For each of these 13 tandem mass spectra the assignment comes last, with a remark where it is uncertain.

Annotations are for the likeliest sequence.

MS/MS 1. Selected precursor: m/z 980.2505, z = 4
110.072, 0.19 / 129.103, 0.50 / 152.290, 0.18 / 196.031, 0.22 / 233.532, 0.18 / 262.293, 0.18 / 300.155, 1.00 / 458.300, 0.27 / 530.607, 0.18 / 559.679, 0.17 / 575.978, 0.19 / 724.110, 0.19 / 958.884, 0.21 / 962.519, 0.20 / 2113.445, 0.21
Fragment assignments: 458.30 y4, 300.16 b3, 129.10 y1-H2O, 110.07 H immonium
Peptide call: DALVKEIEADKHDAIILNFANPDMVGHSGMVEPTIK
Probability: 0.60
Runners-up: something else (0.40)

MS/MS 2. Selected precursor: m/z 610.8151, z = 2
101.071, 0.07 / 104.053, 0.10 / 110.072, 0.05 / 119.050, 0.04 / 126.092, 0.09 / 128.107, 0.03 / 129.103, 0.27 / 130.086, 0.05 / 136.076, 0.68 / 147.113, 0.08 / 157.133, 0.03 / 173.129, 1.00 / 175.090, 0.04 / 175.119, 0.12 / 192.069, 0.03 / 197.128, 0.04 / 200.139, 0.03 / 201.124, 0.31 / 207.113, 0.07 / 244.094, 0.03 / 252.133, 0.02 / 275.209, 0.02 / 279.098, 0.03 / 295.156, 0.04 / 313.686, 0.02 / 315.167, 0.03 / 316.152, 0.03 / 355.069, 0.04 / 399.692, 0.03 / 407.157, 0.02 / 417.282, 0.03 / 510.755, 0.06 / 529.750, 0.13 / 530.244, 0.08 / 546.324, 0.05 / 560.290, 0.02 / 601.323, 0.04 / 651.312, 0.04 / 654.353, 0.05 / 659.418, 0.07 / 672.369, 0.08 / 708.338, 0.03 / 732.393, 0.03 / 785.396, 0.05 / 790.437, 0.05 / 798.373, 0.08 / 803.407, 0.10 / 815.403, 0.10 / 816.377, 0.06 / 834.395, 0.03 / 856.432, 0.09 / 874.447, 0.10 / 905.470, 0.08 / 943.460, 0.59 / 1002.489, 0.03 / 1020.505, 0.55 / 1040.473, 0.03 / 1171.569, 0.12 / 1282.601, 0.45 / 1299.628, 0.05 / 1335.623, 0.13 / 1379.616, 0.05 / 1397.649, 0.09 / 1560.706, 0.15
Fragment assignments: 147.11 y1, 275.21 y2, 417.28 y4, 546.32 y5, 905.47 y8, 1020.51 y9, 510.76 y9²⁺, 560.29 y10²⁺, 201.12 b2, 316.15 b3, 129.10 y1-H2O, 130.09 y1-NH3, 1002.49 y9-H2O, 173.13 a2, 104.05 M immonium
Peptide call: TVDDMIEAAKK
Probability: 0.99

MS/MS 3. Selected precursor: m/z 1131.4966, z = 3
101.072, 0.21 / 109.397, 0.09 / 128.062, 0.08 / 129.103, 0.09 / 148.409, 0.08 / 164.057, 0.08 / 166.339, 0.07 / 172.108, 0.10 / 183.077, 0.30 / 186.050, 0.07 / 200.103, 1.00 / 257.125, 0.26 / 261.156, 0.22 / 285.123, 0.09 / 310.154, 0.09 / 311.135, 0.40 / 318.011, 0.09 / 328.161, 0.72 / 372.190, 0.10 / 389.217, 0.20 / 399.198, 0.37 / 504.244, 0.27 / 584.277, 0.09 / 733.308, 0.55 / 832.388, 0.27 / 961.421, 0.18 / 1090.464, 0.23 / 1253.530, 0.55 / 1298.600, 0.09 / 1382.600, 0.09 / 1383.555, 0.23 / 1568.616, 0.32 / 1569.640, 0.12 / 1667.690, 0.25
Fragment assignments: 261.16 y2, 389.22 y3, 504.24 y4, 733.31 y6, 832.39 y7, 961.42 y8, 1090.46 y9, 1253.53 y10, 1568.62 y13, 1667.69 y14, 200.10 b2, 328.16 b3, 399.20 b4, 584.28 b6, 129.10 y1-H2O, 372.19 y3-NH3, 183.08 b2-NH3, 310.15 b3-H2O, 311.14 b3-NH3, 172.11 a2, 257.13 internal QQ, 101.07 Q immonium
Peptide call: AQQAQGGANAEGKADDNVVDAEYEEVNDDQNK
Probability: 0.90

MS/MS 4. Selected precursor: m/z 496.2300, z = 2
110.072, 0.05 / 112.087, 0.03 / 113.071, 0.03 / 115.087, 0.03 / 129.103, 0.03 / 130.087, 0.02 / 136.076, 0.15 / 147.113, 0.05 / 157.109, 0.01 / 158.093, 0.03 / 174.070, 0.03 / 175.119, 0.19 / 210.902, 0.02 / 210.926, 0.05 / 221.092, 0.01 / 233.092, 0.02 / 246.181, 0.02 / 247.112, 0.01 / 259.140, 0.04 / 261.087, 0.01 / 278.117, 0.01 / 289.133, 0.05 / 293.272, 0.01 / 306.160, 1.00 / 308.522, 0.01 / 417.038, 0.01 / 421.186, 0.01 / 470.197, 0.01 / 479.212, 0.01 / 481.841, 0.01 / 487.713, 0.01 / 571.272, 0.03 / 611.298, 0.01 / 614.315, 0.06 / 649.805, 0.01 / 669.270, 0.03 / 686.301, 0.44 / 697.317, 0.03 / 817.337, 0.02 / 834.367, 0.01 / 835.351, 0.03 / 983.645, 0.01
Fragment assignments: 175.12 y1, 306.16 y2, 421.19 y3, 278.12 b2, 571.27 b4, 686.30 b5, 817.34 b6, 157.11 y1-H2O, 158.09 y1-NH3, 289.13 y2-NH3, 697.32 y5-NH3, 261.09 b2-NH3, 669.27 b5-NH3, 487.71 parent-NH3²⁺, 110.07 H immonium, 112.09 R-NH3 immonium, 136.08 Y immonium
Peptide call: YNHRDMR
Probability: 0.95

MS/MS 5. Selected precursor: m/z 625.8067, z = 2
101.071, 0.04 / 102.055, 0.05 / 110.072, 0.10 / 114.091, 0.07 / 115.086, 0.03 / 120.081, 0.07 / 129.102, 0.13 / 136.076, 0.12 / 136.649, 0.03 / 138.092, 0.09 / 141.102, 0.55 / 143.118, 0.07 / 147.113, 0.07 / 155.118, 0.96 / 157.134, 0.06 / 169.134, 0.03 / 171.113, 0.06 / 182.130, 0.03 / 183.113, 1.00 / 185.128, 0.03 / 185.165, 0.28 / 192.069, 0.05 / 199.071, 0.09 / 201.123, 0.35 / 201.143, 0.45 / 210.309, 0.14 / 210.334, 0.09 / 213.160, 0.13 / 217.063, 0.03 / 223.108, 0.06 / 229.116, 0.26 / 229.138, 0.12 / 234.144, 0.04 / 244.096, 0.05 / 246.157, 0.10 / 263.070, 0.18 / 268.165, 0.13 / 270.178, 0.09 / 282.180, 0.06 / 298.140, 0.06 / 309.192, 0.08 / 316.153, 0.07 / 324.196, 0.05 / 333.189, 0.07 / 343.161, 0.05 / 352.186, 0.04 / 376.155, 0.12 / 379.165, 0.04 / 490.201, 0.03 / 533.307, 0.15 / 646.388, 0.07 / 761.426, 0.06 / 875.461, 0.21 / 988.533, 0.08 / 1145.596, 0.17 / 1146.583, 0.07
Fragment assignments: 333.19 y3, 533.31 y5, 646.39 y6, 875.46 y8, 263.07 b2, 376.16 b3, 490.20 b4, 199.07 b2-CH4SO
Peptide call: M(ox)DINDISITGR
Probability: 0.90

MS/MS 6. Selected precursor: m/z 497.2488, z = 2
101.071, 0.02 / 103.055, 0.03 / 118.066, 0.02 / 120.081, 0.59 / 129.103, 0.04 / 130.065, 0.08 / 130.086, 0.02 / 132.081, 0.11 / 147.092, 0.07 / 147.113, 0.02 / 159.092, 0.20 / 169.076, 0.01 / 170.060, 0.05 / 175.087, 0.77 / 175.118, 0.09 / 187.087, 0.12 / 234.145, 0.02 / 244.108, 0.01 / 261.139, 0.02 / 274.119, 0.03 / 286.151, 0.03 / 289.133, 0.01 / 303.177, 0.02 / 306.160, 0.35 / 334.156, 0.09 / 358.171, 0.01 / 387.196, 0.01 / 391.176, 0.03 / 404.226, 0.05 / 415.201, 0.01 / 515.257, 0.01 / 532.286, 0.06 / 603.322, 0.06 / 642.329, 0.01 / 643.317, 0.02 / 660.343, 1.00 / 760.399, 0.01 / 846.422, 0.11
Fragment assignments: 175.12 y1, 303.18 y2, 404.23 y3, 532.29 y4, 603.32 y5, 660.34 y6, 846.42 y7, 334.16 b2, 391.18 b3, 286.15 y2-NH3, 387.20 y3-NH3, 515.26 y4-NH3, 642.33 y6-H2O, 643.32 y6-NH3, 415.20 y7-NH3²⁺, 306.16 a2, 244.11 internal WG, 358.17 internal QTQ, 101.07 Q immonium, 120.08 F immonium, 159.09 W immonium
Peptide call: FWGAQTQR
Probability: 0.99

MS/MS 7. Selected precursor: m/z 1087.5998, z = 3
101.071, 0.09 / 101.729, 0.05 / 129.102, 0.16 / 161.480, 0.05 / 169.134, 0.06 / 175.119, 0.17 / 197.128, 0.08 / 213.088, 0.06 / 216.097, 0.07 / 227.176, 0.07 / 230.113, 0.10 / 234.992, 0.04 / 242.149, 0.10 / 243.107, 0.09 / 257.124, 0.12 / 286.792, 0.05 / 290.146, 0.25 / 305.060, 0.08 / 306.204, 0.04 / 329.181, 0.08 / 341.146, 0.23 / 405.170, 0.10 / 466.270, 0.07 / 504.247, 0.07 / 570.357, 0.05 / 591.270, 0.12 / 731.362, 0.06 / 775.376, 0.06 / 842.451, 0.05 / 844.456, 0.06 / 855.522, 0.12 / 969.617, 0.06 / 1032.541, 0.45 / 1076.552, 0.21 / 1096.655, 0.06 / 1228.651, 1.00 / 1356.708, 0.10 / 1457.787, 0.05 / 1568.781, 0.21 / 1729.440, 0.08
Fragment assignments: 175.12 y1, 290.15 y2, 405.17 y3, 504.25 y4, 731.36 y6, 844.46 y7, 1032.54 y9, 1228.65 y11, 1356.71 y12, 1568.78 y14, 570.36 b5, 855.52 b8, 1096.66 b10, 1457.79 y26-H2O²⁺, 169.13 internal PV-CO, 197.13 internal PV, 213.09 internal PD, 216.10 internal SQ, 227.18 internal LL, 242.15 internal QL, 243.11 internal QN, 257.12 internal QQ, 329.18 internal SQL, 341.15 internal PDQ, 101.07 Q immonium
Peptide call: LKSQLLTAIQQLIQNPDQPVSTINLVDDR
Probability: 0.90

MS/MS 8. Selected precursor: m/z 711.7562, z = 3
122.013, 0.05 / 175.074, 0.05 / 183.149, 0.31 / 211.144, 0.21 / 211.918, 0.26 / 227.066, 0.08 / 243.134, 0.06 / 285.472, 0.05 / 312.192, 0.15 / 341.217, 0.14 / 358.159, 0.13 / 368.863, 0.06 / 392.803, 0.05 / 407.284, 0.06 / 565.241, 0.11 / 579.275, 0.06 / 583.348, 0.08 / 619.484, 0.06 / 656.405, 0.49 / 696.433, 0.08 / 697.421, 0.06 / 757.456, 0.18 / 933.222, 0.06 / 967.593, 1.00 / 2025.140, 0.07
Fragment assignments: 656.41 y6, 757.46 y7, 967.59 y9, 341.22 b3, 583.35 b5, 696.43 b6, 183.15 internal IP-CO, 211.14 internal IP, 243.13 internal IE, 312.19 internal PIT, 358.16 internal LED
Peptide call: QLVIEILEDIPITPALISR
Probability: 0.90

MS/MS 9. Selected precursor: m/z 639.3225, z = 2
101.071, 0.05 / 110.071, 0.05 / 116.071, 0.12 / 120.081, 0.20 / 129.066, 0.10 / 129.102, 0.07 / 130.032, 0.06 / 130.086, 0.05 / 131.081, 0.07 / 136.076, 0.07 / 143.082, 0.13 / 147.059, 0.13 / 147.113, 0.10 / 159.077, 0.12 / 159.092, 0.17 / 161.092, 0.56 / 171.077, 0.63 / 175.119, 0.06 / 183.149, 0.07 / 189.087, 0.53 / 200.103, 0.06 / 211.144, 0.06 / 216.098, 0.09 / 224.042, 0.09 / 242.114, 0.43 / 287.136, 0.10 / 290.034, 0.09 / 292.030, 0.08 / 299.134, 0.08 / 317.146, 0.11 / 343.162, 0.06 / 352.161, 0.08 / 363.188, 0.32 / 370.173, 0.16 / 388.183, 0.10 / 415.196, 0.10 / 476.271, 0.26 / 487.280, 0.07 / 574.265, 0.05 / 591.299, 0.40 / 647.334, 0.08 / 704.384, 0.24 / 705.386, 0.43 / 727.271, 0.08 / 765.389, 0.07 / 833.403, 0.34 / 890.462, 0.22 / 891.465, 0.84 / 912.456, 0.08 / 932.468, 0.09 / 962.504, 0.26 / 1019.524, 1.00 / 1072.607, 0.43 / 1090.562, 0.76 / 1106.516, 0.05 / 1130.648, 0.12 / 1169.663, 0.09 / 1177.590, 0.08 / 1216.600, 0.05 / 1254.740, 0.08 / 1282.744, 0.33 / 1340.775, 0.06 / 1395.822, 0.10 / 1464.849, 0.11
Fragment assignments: 147.11 y1, 363.19 y3, 476.27 y4, 591.30 y5, 704.38 y6, 890.46 y7, 189.09 b2, 317.15 b4, 388.18 b5, 574.27 b6, 129.10 y1-H2O, 130.09 y1-NH3, 171.08 b2-H2O, 242.11 b3-H2O, 299.13 b4-H2O, 370.17 b5-H2O, 161.09 a2, 200.10 internal AGA, 216.10 internal SAG, 287.14 internal SAGA, 415.20 internal WLD, 159.09 W immonium
Peptide call: TSAGAWLDISEK
Probability: 0.99

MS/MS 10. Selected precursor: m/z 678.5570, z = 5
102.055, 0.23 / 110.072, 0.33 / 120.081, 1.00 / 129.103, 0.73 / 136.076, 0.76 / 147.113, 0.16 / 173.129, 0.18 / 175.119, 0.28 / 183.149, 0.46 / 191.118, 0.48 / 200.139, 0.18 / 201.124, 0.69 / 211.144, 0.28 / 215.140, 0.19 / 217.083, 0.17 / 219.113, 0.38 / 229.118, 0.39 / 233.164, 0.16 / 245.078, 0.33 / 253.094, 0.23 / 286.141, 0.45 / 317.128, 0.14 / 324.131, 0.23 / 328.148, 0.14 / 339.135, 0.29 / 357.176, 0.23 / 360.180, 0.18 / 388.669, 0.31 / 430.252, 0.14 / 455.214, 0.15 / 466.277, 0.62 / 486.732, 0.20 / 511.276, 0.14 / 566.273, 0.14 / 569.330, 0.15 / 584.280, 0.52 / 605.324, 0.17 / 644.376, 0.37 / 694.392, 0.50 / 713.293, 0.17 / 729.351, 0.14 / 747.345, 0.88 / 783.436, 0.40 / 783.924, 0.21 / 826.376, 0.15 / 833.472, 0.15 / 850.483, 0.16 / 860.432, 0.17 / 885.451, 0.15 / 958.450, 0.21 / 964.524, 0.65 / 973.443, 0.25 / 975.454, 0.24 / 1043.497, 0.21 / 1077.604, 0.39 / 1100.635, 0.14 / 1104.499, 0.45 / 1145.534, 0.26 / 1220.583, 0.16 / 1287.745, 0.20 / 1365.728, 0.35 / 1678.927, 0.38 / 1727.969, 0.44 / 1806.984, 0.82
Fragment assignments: 147.11 y1, 466.28 y3, 694.39 y5, 850.48 y7, 964.52 y8, 1077.60 y9, 1287.75 y11, 644.38 y11²⁺, 1727.97 y15, 324.13 b3, 584.28 b5, 747.35 b6, 860.43 b7, 975.45 b8, 1104.50 b9, 129.10 y1-H2O, 566.27 b5-H2O, 102.06 a1, 183.15 internal LP-CO, 200.14 internal AK, 201.12 internal ID-CO, 211.14 internal LP, 215.14 internal TL, 217.08 internal DE-CO, 229.12 internal ID, 245.08 internal DE, 317.13 internal NMA, 328.15 internal PET, 357.18 internal EIN, 110.07 H immonium, 120.08 F immonium, 136.08 Y immonium
Peptide call: EGHFLYIDEINMAKPETLPILNGVLDYRK
Probability: 0.99

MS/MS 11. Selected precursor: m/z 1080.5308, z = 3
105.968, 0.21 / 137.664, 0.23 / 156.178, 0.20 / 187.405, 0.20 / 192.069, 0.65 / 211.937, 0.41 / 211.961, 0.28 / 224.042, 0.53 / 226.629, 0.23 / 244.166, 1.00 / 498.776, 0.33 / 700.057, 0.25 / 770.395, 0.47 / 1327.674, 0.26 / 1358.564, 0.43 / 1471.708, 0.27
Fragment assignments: 244.17 y2, 770.40 y8, 1471.71 b13
Peptide call: FAGC[+71.0371]YHGHSDLVLVAAGSGPSTLGTPDSAGVPK
Probability: 0.60
Runners-up: something else (0.40)

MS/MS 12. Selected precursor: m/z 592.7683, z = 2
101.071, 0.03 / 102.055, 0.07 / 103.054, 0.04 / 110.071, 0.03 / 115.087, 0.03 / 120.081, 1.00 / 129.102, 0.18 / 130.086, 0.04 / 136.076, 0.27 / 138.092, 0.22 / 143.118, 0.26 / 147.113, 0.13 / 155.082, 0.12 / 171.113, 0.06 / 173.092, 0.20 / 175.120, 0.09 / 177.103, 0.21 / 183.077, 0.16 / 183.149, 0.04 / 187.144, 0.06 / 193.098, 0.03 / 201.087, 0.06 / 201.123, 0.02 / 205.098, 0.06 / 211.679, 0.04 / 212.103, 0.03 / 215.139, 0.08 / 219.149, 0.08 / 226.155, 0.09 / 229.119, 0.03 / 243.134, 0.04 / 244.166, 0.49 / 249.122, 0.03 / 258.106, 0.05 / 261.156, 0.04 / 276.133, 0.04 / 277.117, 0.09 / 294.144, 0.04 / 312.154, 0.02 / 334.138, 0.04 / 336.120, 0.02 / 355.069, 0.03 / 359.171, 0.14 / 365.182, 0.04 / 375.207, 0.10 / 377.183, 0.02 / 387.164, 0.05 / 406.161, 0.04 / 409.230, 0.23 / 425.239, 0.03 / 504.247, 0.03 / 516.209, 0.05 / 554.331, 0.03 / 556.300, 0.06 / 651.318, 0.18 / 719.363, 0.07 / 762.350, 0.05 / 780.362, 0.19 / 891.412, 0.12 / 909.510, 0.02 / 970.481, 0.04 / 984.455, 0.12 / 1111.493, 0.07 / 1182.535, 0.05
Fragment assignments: 147.11 y1, 244.17 y2, 375.21 y3, 504.25 y4, 651.32 y5, 780.36 y6, 984.46 y8, 201.09 b2, 258.11 b3, 129.10 y1-H2O, 130.09 y1-NH3, 226.16 y2-H2O, 762.35 y6-H2O, 183.08 b2-H2O, 387.16 b4-H2O, 516.21 b5-H2O, 102.06 a1, 173.09 a2, 177.10 internal GF-CO, 205.10 internal GF, 249.12 internal FE-CO, 276.13 internal AGF, 277.12 internal FE, 334.14 internal GFE, 406.16 internal EFE, 120.08 F immonium
Peptide call: EAGFEFEMPK
Probability: 0.99

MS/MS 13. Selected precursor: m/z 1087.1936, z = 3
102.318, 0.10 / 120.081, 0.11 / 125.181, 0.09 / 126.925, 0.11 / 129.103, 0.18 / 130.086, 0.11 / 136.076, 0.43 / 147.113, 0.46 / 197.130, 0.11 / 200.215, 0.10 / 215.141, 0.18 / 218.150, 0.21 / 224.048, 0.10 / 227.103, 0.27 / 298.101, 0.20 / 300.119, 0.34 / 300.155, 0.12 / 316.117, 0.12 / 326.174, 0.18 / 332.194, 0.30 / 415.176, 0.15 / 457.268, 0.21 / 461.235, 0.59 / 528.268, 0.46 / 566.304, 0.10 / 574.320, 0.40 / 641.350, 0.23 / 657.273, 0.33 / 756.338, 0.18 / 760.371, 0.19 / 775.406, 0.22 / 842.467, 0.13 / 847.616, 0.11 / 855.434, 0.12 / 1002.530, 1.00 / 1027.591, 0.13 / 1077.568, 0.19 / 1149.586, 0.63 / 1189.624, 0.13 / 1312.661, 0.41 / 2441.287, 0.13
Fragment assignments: 147.11 y1, 218.15 y2, 332.19 y3, 461.24 y4, 574.32 y5, 1002.53 y10, 1149.59 y11, 1312.66 y12, 316.12 b3, 415.18 b4, 528.27 b5, 641.35 b6, 129.10 y1-H2O, 130.09 y1-NH3, 566.30 y11-H2O²⁺, 298.10 b3-H2O, 855.43 b8-H2O, 300.12 internal PSD, 657.27 internal PSDVEE, 120.08 F immonium, 136.08 Y immonium
Peptide call: EADVIITMVGYPSDVEEVYFGSNGIIENAK
Probability: 0.90

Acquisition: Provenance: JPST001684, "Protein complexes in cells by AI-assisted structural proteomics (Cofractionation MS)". Material from Bacillus subtilis subsp. subtilis str. 168 was analysed. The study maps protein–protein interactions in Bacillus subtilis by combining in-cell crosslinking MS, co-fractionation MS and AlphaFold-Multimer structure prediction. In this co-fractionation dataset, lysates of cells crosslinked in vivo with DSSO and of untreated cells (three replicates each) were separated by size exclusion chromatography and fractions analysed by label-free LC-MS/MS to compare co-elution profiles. Proteins were cut into peptides with trypsin. Run on Q Exactive.